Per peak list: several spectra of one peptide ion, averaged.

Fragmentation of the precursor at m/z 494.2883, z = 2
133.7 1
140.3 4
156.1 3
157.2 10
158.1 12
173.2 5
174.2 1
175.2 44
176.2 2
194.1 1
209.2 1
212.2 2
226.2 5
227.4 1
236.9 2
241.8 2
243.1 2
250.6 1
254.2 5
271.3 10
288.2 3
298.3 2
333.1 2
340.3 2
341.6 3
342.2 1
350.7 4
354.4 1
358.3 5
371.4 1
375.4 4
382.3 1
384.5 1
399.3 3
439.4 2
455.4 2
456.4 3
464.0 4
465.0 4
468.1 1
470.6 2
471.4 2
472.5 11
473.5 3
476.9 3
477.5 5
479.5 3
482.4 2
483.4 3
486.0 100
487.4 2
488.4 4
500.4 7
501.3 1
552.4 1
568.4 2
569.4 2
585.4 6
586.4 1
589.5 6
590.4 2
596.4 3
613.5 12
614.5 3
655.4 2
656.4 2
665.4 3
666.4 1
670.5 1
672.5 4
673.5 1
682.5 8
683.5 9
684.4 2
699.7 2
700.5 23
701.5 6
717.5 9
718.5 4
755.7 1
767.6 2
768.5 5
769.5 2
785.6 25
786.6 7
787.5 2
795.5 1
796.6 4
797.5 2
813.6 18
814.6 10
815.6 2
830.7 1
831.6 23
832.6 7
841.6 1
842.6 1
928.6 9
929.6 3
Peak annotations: 175.2 is y1; 288.2 is y2; 375.4 is y3; 488.4 is y4; 589.5 is y5; 717.5 is y6; 831.6 is y7; 271.3 is b2; 399.3 is b3; 500.4 is b4; 613.5 is b5; 700.5 is b6; 813.6 is b7; 157.2 is y1-H2O; 158.1 is y1-NH3; 358.3 is y3-NH3; 254.2 is b2-NH3; 483.4 is b4-NH3; 596.4 is b5-NH3; 682.5 is b6-H2O; 683.5 is b6-NH3; 796.6 is b7-NH3; 472.5 is a4; 585.4 is a5; 672.5 is a6; 785.6 is a7; 501.3 is b4+i; 590.4 is y5+i; 614.5 is b5+i; 684.4 is b6-NH3+i; 701.5 is b6+i; 718.5 is y6+i; 797.5 is b7-NH3+i; 832.6 is y7+i
Proposed sequence: RNQTLSLR
Confidence: 99%
Mods: none
Elemental formula: C40H74N16O13
Monoisotopic mass: 986.5621 Da
Bonds covered: 7 of 7

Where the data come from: The sample was sourced from Zea mays. Fragment ions were generated by HCD. Fragment masses are of low resolution, good to about 0.5 m/z.